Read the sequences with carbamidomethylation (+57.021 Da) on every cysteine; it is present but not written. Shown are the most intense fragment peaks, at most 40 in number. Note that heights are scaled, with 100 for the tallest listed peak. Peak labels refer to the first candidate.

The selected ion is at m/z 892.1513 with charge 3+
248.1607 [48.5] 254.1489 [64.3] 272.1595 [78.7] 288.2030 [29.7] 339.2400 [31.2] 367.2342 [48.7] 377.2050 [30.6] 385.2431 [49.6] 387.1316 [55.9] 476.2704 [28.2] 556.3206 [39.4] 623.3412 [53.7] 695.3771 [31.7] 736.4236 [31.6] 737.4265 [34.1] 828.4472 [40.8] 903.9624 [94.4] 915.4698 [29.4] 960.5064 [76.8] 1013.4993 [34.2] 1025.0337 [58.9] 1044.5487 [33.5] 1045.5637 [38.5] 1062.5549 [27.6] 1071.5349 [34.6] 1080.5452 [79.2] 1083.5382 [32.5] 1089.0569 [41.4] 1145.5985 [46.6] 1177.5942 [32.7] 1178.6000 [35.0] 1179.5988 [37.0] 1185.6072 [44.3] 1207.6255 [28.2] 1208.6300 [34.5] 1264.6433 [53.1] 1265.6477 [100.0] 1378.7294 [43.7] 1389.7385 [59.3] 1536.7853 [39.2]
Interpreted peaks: {"y2": 248.1607, "y3": 377.2050, "y4": 476.2704, "y5": 623.3412, "y6": 736.4236, "y14": 1536.7853, "y17^2": 903.9624, "y18^2": 960.5064, "y19^2": 1025.0337, "y20^2": 1089.0569, "y21^2": 1145.5985, "b3": 272.1595, "b4": 385.2431, "y20-NH3^2": 1080.5452, "b3-H2O": 254.1489, "b4-H2O": 367.2342, "b7-H2O": 737.4265}
Peptide: LGTLLQEIGNVNDDGGKTIIFVETK
Assignment confidence: 99%
Elemental formula: C118H196N30O40 | Monoisotopic mass: 2673.4225 Da | Precursor error: +3.6 ppm | Bond coverage: 12 of 24 | Source protein: RNA helicase (100119520, A0A7M7QJ42)

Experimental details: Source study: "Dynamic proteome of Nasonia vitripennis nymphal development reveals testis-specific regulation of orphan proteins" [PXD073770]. Sample source (organism): Nasonia vitripennis. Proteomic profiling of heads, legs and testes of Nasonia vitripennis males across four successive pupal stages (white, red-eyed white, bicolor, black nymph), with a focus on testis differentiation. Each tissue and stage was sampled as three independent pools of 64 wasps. Proteolytic enzyme: trypsin. The data come from Q Exactive HF.